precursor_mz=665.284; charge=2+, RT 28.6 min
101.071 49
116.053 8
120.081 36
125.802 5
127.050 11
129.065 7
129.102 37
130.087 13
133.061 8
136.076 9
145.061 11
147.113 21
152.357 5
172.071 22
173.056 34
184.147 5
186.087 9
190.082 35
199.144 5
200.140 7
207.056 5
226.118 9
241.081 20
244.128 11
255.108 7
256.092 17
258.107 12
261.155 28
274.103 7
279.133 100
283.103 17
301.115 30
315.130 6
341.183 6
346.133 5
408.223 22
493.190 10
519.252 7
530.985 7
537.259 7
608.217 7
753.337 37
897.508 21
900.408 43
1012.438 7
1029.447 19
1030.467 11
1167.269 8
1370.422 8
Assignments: 101.071 Imm-Q, 900.408 y7, 129.102 y1-18, 753.337 y6, 120.081 Imm-F, 173.056 b2, 301.115 b3, 261.155 y2, 408.223 y3, 147.113 y1, 1029.447 y8, 283.103 b3-18, 130.087 y1-17, 258.107 int. QE, 244.128 y2-17, 145.061 a2, 493.190 int. EFSE, 186.087 int. GQ, 519.252 y4-18, 537.259 y4, 315.130 int. GQE
Peptide candidates:
- DGQEFSEEFNK, probability 0.99
Neutral mass: 1328.553 Da

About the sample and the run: Proteins were cut into peptides with trypsin. Note that the data were acquired on Q Exactive HF with HCD fragmentation.